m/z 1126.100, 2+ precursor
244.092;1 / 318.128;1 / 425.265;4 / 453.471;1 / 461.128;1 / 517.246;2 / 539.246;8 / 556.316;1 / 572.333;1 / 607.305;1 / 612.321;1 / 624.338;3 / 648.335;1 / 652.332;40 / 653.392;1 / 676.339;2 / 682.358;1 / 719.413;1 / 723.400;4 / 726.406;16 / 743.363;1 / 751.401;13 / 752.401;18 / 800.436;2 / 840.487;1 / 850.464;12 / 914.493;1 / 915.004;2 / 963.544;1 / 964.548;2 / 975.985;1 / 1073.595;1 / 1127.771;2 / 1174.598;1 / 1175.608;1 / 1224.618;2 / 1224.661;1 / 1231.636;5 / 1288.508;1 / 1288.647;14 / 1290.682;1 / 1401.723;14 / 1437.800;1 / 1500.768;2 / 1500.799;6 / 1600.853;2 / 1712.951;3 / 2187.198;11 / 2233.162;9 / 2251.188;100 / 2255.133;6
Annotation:
425.265: y3 +LHR
572.333: y4 +F
726.406: y6 +PG
1174.598: y10
1231.636: y11 +G
1288.647: y12 +G
1401.723: y13 +I
1500.799: y14 +V
800.436: y15++ +V
1712.951: y16 +L
539.246: b5
652.332: b6 +L
751.401: b7 +V
850.464: b8 +V
963.544: b9 +I
612.321: y5-NH3
607.305: y11-H2O++
624.338: a6
723.400: a7
2251.188: prec
244.092: internal-EN
1175.608: y10 iso1
ID: [-17.0265]-QLAENLVVIGGTSM[+15.9949]LPGFLHR
Confidence: very strong, 99%
PTMs: cyclisation to pyroglutamate on the N-terminus and oxidation on M14; Elemental formula: C101H163N27O29S; Bond coverage: 10 of 20; Protein: Actin-related protein 10 (ACTR10, Q9NZ32); Position in protein: 298-318; Residues the ladder does not order: Q1-N5, T12-L15, P16-G17, L19-R21

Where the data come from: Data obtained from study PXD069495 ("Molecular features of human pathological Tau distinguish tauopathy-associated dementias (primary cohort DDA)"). Species sampled: Homo sapiens. Experimental condition: material: cerebral cortex; clinical group: chronic traumatic encephalopathy; extract: sarkosyl-insoluble fraction. The enzyme used for digestion was trypsin. The peptides were measured on timsTOF Pro.